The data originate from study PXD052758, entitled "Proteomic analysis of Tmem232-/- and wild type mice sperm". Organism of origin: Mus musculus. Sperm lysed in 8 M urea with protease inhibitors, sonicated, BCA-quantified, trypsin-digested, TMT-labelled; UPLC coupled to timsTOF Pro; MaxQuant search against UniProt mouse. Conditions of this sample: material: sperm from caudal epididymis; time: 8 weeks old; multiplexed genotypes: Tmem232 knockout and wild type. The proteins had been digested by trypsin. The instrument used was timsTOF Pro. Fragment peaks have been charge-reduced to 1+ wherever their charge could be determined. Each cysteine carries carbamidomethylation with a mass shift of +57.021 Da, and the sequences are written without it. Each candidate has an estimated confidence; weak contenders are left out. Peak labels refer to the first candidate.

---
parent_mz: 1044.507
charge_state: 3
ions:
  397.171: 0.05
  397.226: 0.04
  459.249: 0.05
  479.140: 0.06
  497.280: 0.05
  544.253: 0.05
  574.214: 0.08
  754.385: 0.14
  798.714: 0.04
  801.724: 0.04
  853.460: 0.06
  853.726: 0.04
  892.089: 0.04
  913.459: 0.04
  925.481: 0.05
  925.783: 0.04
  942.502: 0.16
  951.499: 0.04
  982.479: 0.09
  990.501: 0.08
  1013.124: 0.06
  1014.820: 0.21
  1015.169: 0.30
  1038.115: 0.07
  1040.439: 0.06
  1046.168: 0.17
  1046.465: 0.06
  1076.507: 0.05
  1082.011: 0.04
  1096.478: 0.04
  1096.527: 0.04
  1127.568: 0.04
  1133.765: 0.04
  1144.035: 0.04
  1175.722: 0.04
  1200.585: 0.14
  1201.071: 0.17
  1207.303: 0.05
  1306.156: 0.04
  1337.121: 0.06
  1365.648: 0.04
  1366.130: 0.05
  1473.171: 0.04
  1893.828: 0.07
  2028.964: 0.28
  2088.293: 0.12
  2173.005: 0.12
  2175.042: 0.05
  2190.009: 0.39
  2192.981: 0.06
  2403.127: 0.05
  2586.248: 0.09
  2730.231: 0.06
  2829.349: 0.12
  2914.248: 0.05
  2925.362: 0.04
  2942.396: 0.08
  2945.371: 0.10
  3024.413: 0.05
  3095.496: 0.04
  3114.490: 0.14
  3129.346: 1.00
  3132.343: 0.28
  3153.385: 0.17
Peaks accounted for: 397.226 = internal PIW, 459.249 = y5, 925.481 = y9-NH3, 942.502 = y9, 1144.035 = b22^2+, 1200.585 = b23^2+, 1337.121 = b25^2+, 1365.648 = b26^2+, 1366.130 = y26-NH3^2+, 2173.005 = b21-NH3, 2190.009 = b21, 2586.248 = b24, 2730.231 = b26, 2829.349 = b27, 2925.362 = b28-H2O, 3024.413 = b29-H2O
Shortlist:
#1 LGVNPTSCHGWVLGEHGDSSVPIWSGVNVA, tentative
Observed mass: 3130.499 Da